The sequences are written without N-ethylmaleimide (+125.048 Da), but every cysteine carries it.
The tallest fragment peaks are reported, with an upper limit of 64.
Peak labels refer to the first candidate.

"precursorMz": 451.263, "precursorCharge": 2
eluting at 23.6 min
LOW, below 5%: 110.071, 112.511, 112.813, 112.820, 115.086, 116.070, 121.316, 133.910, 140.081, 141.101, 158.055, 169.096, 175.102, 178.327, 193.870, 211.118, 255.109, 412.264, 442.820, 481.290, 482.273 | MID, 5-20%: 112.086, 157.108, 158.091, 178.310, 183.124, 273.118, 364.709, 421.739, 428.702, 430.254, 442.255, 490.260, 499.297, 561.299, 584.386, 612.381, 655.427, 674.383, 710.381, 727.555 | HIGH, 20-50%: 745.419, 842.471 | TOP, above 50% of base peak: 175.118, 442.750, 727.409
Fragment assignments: [(175.12, "y1 +R"), (490.26, "y4 +SLD"), (561.30, "y5 +A"), (674.38, "y6 +L"), (745.42, "y7 +A"), (412.26, "b4"), (499.30, "b5 +S"), (612.38, "b6 +L"), (727.41, "b7 +D"), (157.11, "y1-H2O"), (158.09, "y1-NH3"), (273.12, "y2-NH3"), (211.12, "b2-NH3"), (481.29, "b5-H2O"), (482.27, "b5-NH3"), (710.38, "b7-NH3"), (584.39, "a6"), (442.26, "precursor-H2O 2+"), (442.75, "precursor-NH3 2+"), (112.09, "imm R-NH3")]
Top candidate: RALASLDR (prob. 99%)
Calculated monoisotopic mass: 900.5141 Da; Explained intensity: 78%; Bonds covered: 7 of 7; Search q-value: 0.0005; Observed mass: 900.511 Da; Order not fixed by the main ion series: none

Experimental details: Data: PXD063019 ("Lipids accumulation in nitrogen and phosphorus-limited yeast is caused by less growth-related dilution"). The study's record names Yarrowia lipolytica and Rhodotorula toruloides. Sample conditions: strain: IFO0880; material: cells; method: label-free data-dependent acquisition, Orbitrap Fusion Lumos. The digesting enzyme was trypsin. Tandem mass spectra were obtained by HCD.